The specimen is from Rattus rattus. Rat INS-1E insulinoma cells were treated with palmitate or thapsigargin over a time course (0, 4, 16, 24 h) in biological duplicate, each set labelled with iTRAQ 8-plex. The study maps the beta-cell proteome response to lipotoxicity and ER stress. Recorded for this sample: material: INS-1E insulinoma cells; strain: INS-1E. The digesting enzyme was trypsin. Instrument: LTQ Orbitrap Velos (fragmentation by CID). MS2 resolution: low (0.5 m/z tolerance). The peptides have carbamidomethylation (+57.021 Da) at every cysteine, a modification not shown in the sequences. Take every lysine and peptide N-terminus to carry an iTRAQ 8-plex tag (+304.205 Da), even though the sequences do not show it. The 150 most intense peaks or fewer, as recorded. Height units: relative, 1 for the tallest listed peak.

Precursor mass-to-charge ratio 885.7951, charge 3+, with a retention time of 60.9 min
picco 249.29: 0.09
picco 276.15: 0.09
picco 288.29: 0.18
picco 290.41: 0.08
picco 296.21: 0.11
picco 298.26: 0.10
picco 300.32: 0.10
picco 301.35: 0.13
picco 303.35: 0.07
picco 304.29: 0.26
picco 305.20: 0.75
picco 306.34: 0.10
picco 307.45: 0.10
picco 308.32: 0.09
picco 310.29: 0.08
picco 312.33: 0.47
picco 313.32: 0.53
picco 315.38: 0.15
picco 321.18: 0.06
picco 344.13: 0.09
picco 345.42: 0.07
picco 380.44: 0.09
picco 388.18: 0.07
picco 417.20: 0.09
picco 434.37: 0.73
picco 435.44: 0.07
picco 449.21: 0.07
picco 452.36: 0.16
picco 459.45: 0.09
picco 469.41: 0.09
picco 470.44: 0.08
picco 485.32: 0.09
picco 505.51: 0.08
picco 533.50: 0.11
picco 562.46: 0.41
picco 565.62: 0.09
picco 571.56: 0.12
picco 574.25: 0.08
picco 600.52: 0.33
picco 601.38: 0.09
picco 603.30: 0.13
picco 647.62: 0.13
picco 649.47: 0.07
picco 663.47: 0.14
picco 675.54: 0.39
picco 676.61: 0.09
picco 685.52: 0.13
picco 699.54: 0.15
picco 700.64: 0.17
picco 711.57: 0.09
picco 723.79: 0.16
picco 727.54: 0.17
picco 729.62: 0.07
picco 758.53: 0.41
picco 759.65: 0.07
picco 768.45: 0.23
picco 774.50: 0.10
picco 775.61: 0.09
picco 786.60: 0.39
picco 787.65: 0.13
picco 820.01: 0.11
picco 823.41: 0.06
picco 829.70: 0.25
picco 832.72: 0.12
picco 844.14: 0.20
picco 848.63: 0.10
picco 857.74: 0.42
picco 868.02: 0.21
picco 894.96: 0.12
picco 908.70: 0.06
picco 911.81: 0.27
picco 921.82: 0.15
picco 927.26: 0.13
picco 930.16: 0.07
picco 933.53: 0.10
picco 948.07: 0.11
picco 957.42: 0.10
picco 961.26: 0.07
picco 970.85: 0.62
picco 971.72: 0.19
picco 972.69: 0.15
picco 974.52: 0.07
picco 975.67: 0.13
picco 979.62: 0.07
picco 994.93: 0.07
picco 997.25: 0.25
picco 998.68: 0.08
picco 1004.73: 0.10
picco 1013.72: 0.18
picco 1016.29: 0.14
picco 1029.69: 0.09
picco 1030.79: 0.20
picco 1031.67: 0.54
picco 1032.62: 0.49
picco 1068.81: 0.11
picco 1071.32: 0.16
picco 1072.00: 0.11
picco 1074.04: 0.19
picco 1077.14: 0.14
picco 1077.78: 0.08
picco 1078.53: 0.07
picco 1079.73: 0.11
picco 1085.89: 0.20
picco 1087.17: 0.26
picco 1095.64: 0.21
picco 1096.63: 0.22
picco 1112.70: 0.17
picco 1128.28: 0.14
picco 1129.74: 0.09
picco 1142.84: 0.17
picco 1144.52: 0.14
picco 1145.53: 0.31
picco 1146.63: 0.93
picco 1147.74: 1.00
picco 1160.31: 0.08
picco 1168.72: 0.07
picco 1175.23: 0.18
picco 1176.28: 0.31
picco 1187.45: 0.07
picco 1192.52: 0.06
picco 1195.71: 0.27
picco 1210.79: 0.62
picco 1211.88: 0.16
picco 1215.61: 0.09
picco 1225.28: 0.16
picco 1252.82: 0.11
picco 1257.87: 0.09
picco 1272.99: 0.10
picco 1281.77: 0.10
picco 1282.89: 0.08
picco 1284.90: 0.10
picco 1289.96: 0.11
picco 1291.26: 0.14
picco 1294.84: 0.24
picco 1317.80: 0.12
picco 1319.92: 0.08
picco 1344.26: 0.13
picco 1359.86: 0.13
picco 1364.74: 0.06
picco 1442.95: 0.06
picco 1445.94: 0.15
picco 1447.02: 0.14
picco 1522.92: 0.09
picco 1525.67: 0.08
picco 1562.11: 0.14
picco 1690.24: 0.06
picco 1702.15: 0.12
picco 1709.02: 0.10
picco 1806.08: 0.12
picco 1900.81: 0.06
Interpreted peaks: [(288.29, "y2 +LR"), (600.52, "y5 +QAL"), (699.54, "y6 +V"), (786.60, "y7 +S"), (857.74, "y8 +A"), (970.85, "y9 +L"), (1085.89, "y10 +D"), (1445.94, "y13 +FGR"), (723.79, "y13^2+"), (434.37, "b1 +E"), (562.46, "b2 +Q"), (675.54, "b3 +L"), (1095.64, "b7"), (1210.79, "b8 +D"), (1128.28, "b18^2+"), (908.70, "y17-18^2+"), (647.62, "a3"), (435.44, "b1 isotope"), (601.38, "y5 isotope"), (676.61, "b3 isotope"), (787.65, "y7 isotope"), (971.72, "y9 isotope"), (1211.88, "b8 isotope"), (1447.02, "y13 isotope")]
Top candidate: EQLM(+15.99)ASDDFGRDLASVQALLR (99%)
Bond coverage: 13 of 20 | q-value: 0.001 | Order not fixed by the main ion series: M4-D7, F9-R11, Q17-A18, L20-R21